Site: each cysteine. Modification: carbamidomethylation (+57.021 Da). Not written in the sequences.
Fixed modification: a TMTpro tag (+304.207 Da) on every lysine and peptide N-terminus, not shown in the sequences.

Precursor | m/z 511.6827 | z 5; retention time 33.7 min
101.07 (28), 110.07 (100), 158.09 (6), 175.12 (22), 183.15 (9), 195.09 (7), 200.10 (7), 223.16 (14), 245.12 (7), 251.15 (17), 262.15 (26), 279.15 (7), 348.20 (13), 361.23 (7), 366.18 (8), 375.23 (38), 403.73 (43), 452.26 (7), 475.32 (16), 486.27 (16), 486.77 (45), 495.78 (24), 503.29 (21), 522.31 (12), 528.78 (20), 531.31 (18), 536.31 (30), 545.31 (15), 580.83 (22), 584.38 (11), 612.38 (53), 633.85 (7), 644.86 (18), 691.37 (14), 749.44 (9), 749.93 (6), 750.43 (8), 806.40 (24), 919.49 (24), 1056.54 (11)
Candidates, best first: {"GIHHGPSVAQPIHLDSTQLSR": "firm, 99%"}
Mods: only the fixed ones | Chemical formula: C105[13C]7H181N33[15N]2O33 | Theoretical neutral mass: 2553.3737 Da | Species: Homo sapiens
Peak identities:
101.07 imm. Q
110.07 imm. H
158.09 y1-NH3
175.12 y1
195.09 HG internal
200.10 AQ internal
223.16 IH-CO internal
245.12 y2-NH3
251.15 IH internal
262.15 y2
348.20 PIH internal
366.18 HLD internal
375.23 y3
403.73 b5++
452.26 b6++
475.32 b2
486.27 y4-NH3
486.77 b7-H2O++
495.78 b7++
503.29 y4
528.78 y9++
536.31 b8-H2O++
545.31 b8++
580.83 b9++
584.38 a3
612.38 b3
633.85 y11++
644.86 b10++
691.37 y6
749.44 b4
749.93 b12++
750.43 b12++ isotope
806.40 y7
919.49 y8
1056.54 y9

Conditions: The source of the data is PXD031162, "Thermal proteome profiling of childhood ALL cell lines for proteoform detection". The sample is from Homo sapiens. Experimental condition: material: cells; health: childhood B cell precursor acute lymphoblastic leukemia; extract: soluble protein after heat treatment; fraction: 55. The proteins were cleaved with trypsin. Instrument: Q Exactive HF, HCD.